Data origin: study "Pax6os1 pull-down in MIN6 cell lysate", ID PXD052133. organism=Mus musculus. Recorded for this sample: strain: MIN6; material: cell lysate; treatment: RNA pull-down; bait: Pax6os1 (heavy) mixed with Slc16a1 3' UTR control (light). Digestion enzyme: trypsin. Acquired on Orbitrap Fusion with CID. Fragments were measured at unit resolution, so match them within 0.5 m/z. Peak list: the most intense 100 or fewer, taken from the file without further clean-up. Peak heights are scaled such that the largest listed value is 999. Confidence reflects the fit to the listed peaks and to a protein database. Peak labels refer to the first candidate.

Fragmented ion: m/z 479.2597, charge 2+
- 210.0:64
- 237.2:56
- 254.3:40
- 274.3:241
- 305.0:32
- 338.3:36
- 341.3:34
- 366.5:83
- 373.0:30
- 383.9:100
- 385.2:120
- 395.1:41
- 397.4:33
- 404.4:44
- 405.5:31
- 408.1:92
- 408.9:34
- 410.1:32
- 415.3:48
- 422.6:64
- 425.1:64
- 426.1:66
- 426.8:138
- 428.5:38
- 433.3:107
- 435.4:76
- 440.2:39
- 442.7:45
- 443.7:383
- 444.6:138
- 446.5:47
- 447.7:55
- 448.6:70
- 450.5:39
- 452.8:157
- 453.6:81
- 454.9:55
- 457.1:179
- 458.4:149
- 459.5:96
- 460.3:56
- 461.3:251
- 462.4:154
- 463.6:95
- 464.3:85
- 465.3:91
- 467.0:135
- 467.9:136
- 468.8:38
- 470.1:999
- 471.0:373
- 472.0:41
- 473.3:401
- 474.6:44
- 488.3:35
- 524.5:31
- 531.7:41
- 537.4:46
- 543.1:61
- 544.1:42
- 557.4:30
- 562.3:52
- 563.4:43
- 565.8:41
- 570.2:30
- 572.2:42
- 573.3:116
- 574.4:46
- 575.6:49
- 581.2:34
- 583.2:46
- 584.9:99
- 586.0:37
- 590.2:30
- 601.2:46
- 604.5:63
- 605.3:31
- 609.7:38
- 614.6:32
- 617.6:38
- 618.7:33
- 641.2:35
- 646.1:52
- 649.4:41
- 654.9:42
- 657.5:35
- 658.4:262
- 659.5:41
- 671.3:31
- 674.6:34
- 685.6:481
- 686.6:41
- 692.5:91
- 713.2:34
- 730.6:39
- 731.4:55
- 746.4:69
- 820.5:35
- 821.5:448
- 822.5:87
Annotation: 385.2 [y3+ +LSR[+10.0083]], 658.4 [y6+ +GTD], 821.5 [y7+ +Y], 458.4 [b4+], 573.3 [b5+ +D], 470.1 [parent-H2O++], 574.4 [b5+ iso1], 659.5 [y6+ iso1], 822.5 [y7+ iso1]
Rank 1: K[+8.0142]YGTDLSR[+10.0083], probability 98%
Modified residues: a heavy SILAC label on K1 and a heavy SILAC label on R8; Formula: C28[13C]12H66N6[15N]6O14; Share of listed intensity explained: 24%; Bonds covered: 4 of 7; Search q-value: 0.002; Organism: Mus musculus; Residues whose order the peaks leave open: G3-T4, L6-R8